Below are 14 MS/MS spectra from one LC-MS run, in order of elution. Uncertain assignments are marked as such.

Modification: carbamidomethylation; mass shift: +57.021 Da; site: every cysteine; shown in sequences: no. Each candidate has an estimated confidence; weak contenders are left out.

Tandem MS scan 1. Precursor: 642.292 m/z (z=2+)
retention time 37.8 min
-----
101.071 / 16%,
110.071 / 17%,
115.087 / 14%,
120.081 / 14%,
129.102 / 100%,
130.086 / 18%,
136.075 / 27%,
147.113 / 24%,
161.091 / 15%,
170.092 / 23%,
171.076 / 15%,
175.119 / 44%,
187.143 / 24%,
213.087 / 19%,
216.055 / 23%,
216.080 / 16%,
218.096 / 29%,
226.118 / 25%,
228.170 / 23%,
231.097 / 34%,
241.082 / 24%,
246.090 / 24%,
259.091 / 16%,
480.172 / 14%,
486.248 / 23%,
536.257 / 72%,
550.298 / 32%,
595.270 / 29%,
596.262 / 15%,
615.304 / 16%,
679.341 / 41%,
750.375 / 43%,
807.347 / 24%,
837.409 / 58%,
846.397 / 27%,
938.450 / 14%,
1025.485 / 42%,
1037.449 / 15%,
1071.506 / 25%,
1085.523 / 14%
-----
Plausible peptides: unidentified

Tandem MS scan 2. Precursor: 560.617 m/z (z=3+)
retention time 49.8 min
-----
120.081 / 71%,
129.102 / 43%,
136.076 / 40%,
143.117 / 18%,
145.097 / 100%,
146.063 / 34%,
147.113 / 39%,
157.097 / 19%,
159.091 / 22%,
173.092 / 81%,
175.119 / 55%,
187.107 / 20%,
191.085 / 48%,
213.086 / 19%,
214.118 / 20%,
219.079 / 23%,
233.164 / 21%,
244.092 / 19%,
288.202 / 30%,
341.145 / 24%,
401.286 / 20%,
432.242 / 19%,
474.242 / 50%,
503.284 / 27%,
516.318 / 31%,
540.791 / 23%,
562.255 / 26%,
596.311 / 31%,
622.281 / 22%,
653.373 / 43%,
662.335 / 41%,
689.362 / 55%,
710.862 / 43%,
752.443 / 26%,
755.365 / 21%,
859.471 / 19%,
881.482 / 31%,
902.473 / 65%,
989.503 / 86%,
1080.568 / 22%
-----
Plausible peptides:
#1 TASPDQAQEVHDLIR: 75%
#2 anything else: 25%
Explained peaks:
145.097,a2
173.092,b2
175.119,y1
474.242,y12³⁺
710.862,y12²⁺
653.373,y5
662.335,y11²⁺
881.482,y7
596.311,y10-NH3²⁺
516.318,y4
288.202,y2
752.443,y6
341.145,PDQ internal
540.791,y9²⁺
1080.568,y9
401.286,y3
244.092,DQ internal
432.242,y7-H2O²⁺
213.086,PD internal

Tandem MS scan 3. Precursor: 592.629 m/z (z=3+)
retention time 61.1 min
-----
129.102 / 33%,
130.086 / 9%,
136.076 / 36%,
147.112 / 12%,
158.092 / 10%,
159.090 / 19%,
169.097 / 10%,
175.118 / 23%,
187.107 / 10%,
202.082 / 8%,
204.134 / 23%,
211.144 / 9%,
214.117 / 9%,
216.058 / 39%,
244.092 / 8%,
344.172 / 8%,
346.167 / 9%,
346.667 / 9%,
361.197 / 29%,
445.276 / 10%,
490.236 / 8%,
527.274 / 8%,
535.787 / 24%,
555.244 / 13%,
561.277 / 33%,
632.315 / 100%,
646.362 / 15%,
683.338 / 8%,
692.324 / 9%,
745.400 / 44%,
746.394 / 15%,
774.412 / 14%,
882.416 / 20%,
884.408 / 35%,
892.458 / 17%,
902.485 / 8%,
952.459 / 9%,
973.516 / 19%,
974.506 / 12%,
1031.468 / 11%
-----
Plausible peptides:
#1 NSKPAE(+14.02)NEFIAAEWR: 40%
#2 NSKPAENE(+14.02)FIAAEWR: 40%
#3 NSK(+14.02)PAENEFIAAEWR: 5%
#4 anything else: 15%
Explained peaks for the first candidate:
632.315,y5
745.400,y6
884.408,b8
561.277,y4
361.197,y2
175.118,y1
159.090,immonium W
892.458,y7
1031.468,b9
169.097,PA internal
158.092,y1-NH3
214.117,b4²⁺
344.172,y2-NH3
490.236,y3
202.082,b2
244.092,NE internal

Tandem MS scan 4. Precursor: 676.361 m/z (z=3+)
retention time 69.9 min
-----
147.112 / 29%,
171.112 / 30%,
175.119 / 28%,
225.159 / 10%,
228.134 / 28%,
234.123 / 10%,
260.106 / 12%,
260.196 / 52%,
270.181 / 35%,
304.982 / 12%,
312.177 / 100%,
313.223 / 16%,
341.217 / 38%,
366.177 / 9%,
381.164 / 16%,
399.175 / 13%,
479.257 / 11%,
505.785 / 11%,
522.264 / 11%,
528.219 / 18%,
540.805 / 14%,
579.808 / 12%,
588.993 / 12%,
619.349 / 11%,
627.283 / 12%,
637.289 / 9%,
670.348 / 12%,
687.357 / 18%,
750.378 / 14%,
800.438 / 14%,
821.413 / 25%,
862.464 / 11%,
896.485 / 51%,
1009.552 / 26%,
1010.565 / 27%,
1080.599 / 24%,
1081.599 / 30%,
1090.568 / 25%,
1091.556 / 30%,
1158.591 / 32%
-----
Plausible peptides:
#1 NFHEVLKPGGFLFIDHR isolated at M+1: 99%
Explained peaks:
312.177,y2
1158.591,y10
175.119,y1
687.357,y5
528.219,b4
381.164,b3-H2O
800.438,y6
399.175,b3
579.808,y10²⁺
670.348,p-NH3³⁺
627.283,b5
479.257,HEVL internal
234.123,a2
366.177,HEV internal

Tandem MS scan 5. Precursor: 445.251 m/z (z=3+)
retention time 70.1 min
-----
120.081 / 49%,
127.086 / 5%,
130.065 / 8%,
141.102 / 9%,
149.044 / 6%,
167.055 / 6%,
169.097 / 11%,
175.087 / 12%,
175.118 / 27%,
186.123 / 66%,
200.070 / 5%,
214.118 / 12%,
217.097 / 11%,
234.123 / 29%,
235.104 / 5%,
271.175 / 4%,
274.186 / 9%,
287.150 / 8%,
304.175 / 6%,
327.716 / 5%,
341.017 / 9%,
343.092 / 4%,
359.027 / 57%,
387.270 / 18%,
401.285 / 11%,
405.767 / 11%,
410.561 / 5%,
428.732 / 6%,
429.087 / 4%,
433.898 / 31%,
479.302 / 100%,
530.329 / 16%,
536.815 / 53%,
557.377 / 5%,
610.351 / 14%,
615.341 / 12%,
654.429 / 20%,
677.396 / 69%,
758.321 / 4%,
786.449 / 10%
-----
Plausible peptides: none found

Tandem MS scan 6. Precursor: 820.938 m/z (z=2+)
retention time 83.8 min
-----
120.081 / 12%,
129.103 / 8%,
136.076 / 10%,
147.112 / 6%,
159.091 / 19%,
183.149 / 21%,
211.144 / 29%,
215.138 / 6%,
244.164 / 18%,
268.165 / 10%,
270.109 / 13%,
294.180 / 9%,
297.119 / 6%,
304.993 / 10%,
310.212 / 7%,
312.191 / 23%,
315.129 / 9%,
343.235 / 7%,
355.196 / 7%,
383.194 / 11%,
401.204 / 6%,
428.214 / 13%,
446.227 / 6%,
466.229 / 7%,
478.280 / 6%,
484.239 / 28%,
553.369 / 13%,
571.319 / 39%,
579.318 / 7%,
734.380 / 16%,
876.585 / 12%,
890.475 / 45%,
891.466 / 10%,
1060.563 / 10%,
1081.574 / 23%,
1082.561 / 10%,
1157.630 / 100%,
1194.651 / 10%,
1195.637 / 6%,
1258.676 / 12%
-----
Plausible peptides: no reliable match

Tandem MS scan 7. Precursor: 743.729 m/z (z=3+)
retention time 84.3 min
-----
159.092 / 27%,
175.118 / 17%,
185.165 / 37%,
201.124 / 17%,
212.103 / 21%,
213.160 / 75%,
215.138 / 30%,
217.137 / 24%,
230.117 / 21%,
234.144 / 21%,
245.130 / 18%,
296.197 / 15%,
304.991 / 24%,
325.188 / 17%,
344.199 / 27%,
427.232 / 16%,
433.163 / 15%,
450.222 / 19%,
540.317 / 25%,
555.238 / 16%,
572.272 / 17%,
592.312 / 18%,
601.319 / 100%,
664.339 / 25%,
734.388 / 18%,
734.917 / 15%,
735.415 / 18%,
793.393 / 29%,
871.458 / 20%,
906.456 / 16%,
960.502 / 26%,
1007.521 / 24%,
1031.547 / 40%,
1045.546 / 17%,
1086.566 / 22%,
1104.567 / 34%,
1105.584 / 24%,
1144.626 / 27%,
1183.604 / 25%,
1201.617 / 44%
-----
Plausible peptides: unassigned

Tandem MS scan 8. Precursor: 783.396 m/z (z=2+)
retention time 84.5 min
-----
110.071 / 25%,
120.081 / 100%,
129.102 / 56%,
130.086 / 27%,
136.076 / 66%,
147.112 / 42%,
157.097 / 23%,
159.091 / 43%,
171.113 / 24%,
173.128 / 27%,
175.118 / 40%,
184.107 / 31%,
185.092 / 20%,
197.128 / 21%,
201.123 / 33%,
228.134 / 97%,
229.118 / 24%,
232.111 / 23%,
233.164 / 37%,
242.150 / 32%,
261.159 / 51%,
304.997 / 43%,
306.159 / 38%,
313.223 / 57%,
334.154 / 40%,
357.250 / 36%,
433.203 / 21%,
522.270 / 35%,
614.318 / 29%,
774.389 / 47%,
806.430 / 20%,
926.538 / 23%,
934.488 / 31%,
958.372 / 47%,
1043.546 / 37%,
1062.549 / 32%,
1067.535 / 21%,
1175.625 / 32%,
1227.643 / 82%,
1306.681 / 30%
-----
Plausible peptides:
#1 QMMLQQLFVE(+14.02)ER: 30%
#2 QMMLQQLFVEE(+14.02)R: 30%
#3 anything else: 40%
Explained peaks for the first candidate:
120.081,immonium F
774.389,p-H2O²⁺
175.118,y1
1175.625,y9
1062.549,y8
934.488,y7
1306.681,y10
232.111,a2
806.430,y6

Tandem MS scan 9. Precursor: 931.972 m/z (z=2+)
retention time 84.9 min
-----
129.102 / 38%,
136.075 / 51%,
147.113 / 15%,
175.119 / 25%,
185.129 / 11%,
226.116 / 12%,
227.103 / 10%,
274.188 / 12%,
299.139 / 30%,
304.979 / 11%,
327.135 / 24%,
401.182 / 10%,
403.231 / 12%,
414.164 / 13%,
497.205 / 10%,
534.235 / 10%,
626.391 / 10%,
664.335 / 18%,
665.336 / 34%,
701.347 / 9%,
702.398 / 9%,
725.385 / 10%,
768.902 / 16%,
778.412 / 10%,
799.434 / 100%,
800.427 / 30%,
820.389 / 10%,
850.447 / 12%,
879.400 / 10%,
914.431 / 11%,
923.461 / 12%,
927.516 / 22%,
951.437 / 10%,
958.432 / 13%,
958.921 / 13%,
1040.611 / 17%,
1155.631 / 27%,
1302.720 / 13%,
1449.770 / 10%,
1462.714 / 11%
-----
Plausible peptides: none found

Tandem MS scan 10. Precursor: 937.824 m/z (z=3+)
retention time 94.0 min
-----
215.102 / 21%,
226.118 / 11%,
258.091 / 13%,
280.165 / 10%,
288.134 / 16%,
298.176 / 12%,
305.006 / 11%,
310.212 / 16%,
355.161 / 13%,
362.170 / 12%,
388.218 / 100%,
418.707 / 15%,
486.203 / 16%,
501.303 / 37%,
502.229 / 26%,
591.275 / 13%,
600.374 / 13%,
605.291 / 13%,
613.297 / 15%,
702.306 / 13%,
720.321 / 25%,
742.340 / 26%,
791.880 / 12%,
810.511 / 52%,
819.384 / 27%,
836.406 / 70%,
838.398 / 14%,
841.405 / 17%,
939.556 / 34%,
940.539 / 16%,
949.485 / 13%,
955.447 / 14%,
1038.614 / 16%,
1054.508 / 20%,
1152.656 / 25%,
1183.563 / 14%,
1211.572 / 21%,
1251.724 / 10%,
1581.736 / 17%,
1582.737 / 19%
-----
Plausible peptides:
#1 DVFSAAEVPIAWEEVN(+0.98)VEPIILPSGK isolated at M+1: 85%
#2 anything else: 15%
Explained peaks:
388.218,y4
501.303,y5
819.384,b8
502.229,b5-H2O
720.321,b7
215.102,b2
310.212,VPI internal
591.275,b6
702.306,b7-H2O
298.176,LPS internal
362.170,b3
280.165,LPS-H2O internal

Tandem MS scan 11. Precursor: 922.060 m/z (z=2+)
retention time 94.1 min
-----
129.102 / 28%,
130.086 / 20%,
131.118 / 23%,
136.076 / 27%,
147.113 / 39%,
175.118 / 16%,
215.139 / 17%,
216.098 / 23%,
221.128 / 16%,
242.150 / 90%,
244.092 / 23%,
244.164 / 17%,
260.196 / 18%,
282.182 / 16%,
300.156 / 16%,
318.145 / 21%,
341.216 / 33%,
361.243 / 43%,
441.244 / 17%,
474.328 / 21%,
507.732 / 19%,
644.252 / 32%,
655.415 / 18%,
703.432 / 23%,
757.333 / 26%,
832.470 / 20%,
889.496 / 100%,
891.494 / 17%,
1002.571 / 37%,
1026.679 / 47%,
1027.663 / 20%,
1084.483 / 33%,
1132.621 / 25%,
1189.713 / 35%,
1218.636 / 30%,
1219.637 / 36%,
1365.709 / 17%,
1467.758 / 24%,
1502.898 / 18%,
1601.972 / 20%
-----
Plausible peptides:
#1 LQVAELYPIAVFLK(+14.02)PK: 35%
#2 anything else: 65%
Explained peaks:
242.150,b2
1026.679,y9
147.113,y1
1189.713,y10
341.216,b3
129.102,y1-H2O
136.076,immonium Y
1601.972,y14
130.086,y1-NH3
1502.898,y13
244.164,y2
282.182,PIA internal
300.156,VAE internal

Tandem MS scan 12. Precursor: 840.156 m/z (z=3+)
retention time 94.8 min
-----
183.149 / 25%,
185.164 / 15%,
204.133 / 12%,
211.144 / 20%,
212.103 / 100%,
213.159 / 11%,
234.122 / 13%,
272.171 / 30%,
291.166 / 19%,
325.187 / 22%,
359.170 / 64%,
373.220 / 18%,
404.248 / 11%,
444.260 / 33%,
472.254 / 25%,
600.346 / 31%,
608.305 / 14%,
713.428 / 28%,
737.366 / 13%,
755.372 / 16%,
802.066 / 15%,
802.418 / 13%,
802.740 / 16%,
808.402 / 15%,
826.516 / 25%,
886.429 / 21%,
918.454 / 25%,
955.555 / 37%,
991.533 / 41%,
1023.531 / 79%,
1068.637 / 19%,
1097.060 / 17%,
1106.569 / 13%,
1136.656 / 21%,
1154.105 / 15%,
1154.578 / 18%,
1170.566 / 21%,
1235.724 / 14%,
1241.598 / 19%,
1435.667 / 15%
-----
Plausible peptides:
#1 VLDELDKPLLVSQLELLNLTPR: 90%
Explained peaks:
955.555,y8
600.346,y5
272.171,y2
713.428,y6
826.516,y7
1136.656,b10
1068.637,y9
373.220,y3
185.164,a2
1235.724,b11
213.159,b2

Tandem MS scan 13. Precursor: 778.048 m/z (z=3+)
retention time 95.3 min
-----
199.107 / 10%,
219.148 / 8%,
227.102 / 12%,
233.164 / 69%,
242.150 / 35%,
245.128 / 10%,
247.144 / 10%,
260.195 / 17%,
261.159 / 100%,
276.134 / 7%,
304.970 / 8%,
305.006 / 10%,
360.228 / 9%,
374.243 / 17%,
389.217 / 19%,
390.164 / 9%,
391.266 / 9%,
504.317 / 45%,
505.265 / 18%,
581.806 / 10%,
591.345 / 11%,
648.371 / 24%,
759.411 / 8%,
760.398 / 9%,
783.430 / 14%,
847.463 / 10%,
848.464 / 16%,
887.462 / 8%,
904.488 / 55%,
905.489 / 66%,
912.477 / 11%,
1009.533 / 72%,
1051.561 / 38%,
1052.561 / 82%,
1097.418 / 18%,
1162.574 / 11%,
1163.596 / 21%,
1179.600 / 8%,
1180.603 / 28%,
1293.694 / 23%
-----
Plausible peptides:
#1 VFIMDTCDDLIPEYLNFVK: 90%
Explained peaks:
1009.533,y8
505.265,y8²⁺
1097.418,b9
783.430,y6
912.477,y7
247.144,b2
360.228,b3
219.148,a2

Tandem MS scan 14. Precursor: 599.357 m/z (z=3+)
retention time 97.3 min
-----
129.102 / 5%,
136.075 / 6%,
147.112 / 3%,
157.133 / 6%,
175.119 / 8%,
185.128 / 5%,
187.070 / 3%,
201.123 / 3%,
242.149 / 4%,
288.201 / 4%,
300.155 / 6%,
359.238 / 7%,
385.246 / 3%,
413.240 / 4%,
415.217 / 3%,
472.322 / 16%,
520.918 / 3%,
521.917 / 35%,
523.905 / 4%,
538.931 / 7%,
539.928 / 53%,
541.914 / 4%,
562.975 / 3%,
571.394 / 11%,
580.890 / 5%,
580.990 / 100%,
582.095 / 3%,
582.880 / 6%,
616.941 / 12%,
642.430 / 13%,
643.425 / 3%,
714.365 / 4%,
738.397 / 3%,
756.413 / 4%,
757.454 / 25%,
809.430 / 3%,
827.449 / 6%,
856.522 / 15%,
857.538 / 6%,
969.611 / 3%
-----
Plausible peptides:
#1 LADVLTE(+14.02)AIVDAVLAIR: 40%
#2 LAD(+14.02)VLTEAIVDAVLAIR: 35%
#3 anything else: 25%
Explained peaks for the first candidate:
757.454,y7
472.322,y4
856.522,y8
642.430,y6
571.394,y5
175.119,y1
359.238,y3
300.155,b3
827.449,b8
157.133,a2
185.128,b2
288.201,y2
756.413,b7
809.430,b8-H2O
738.397,b7-H2O
969.611,y9

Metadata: Cleaved with trypsin. How were the spectra acquired? On Q Exactive HF-X, using HCD.